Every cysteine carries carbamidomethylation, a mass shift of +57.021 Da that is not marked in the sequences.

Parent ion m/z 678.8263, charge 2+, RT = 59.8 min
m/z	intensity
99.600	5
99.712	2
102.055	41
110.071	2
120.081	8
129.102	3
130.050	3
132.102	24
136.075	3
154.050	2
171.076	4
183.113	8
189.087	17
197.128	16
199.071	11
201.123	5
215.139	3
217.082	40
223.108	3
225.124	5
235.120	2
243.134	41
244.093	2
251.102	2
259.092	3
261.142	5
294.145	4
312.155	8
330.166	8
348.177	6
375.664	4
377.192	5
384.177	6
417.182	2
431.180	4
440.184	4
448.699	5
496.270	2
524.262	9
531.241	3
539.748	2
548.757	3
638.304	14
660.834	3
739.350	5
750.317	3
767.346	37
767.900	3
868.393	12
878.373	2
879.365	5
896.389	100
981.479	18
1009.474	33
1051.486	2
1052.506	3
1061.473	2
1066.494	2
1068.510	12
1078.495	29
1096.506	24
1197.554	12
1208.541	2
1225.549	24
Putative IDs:
1. RGYFNEELSEI	0.99
Intensity explained: 87%
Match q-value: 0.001
Source protein: Desmoplakin (DSP, P15924)
Measured neutral mass: 1355.638 Da
Specificity: one end was not made by the enzyme
Annotated peaks: 896.389 (b7); 102.055 (imm E); 243.134 (y2-H2O); 217.082 (int SE); 767.346 (b6); 1009.474 (b8); 1078.495 (b9-H2O); 1225.549 (b10); 132.102 (y1); 1096.506 (b9); 981.479 (a8); 189.087 (int SE-CO); 638.304 (b5); 1068.510 (a9); 868.393 (a7); 1197.554 (a10); 199.071 (int SE-H2O); 524.262 (b4); 120.081 (imm F); 330.166 (y3-H2O); 183.113 (int LS-H2O); 384.177 (b6²⁺); 348.177 (y3); 879.365 (b7-NH3); 377.192 (b3); 261.142 (y2); 739.350 (a6); 201.123 (int LS); 448.699 (b7²⁺); 440.184 (b7-NH3²⁺); 375.664 (b6-NH3²⁺); 259.092 (int EE); 548.757 (b9²⁺); 750.317 (b6-NH3); 136.075 (imm Y); 496.270 (a4); 878.373 (b7-H2O); 244.093 (int NE); 539.748 (b9-H2O²⁺)

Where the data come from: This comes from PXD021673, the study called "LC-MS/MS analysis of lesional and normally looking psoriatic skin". The biological material was derived from Homo sapiens. Sample details: material: healthy skin; clinical group: healthy volunteer. The peptides result from digestion with trypsin. Spectra from Q Exactive, fragmentation method HCD.